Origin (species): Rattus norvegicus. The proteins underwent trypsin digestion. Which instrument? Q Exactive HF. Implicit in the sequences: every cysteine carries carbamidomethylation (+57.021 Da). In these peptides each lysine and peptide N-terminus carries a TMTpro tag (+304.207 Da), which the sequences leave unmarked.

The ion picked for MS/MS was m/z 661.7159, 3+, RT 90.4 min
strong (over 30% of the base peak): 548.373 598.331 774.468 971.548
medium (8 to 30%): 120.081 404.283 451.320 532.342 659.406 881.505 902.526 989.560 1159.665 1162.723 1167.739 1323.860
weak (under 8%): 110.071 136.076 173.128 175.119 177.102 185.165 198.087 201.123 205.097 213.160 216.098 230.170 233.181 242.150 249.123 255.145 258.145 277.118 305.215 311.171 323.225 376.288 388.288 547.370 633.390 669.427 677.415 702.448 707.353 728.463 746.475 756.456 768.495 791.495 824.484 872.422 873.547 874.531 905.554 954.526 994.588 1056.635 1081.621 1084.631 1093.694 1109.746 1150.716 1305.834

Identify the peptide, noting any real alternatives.
VQELQSLGFEPK
Conf.: 0.99

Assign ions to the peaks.
mz,ion
451.320,y_1 +K
548.373,y_2 +P
677.415,y_3 +E
824.484,y_4 +F
881.505,y_5 +G
994.588,y_6 +L
1081.621,y_7 +S
404.283,b_1 +V
532.342,b_2 +Q
774.468,b_4 +EL
902.526,b_5 +Q
989.560,b_6 +S
1159.665,b_8 +LG
659.406,y_3-H2O
756.456,b_4-H2O
971.548,b_6-H2O
1084.631,b_7-H2O
376.288,a_1
633.390,a_3
746.475,a_4
874.531,a_5
173.128,SL-CO internal
177.102,GF-CO internal
198.087,QS-H2O internal
201.123,SL internal
205.097,GF internal
216.098,QS internal
242.150,LQ internal
249.123,FE-CO internal
258.145,SLG internal
277.118,FE internal
120.081,F immonium
305.215,intact tag